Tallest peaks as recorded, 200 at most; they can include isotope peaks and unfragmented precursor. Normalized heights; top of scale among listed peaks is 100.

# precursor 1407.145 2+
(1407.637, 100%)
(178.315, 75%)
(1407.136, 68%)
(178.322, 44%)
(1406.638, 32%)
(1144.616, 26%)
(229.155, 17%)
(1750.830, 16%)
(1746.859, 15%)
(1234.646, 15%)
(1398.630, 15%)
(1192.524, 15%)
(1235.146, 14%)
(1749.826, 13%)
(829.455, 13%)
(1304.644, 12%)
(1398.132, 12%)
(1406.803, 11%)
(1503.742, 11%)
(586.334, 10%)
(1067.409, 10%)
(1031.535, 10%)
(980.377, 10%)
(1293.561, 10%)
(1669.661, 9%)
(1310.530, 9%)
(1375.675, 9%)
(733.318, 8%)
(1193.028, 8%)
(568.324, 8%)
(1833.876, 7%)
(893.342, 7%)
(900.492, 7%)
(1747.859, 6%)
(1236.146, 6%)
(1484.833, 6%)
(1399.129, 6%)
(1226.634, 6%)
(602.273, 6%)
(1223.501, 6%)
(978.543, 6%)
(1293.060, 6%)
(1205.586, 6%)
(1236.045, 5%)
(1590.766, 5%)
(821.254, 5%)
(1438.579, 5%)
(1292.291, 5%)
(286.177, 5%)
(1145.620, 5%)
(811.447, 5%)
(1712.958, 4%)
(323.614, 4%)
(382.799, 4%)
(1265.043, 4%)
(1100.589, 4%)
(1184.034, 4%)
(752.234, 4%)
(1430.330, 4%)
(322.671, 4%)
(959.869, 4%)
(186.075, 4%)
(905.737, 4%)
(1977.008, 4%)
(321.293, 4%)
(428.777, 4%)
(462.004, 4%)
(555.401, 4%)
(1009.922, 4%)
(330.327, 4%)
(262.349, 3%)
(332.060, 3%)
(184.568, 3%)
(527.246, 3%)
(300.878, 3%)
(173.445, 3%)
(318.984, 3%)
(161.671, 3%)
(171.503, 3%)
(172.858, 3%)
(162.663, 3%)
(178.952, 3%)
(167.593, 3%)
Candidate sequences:
#1 WGTKIKDAMIC(cam)AGASGVSSC(cam)MGDSGGPL: high
Theoretical neutral mass: 2812.2652 Da; Matched intensity: 57%; Bonds covered: 18 of 27; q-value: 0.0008; Protein: Chymotrypsinogen A (P00766); Species: Bos taurus; Residues whose order the peaks leave open: W1-I5, K6-D7, G13-A14, G16-V17, G22-D23, P27-L28
Peak annotations: y2 at 229.155; y3 at 286.177; y6-H2O at 527.246; b5-H2O at 568.324; b5 at 586.334; y7 at 602.273; y8 at 733.318; b7-H2O at 811.447; b7 at 829.455; y9 at 893.342; b8 at 900.492; y10 at 980.377; b9 at 1031.535; y11 at 1067.409; b10 at 1144.616; b10 isotope at 1145.620; b23-NH3^2+ at 1184.034; b23^2+ at 1192.524; b23^2+ isotope at 1193.028; y13 at 1223.501; b24^2+ at 1236.045; b26^2+ at 1293.060; b26^2+ isotope at 1293.561; b11 at 1304.644; y14 at 1310.530; b12 at 1375.675; parent-H2O^2+ at 1398.132; parent-H2O^2+ isotope at 1398.630; parent-H2O^2+ 2nd isotope at 1399.129; parent^2+ at 1407.136; parent^2+ isotope at 1407.637; y16 at 1438.579; b14 at 1503.742; b15 at 1590.766; y18 at 1669.661; b17 at 1746.859; b17 isotope at 1747.859; b18 at 1833.876

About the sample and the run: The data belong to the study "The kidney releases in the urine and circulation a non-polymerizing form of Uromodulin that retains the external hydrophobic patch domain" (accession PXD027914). Taxon: Homo sapiens. Sample conditions: method: Orbitrap Fusion Lumos, chymotrypsin digest, EThcD. The digestion used chymotrypsin. Fragmentation was done with HCD.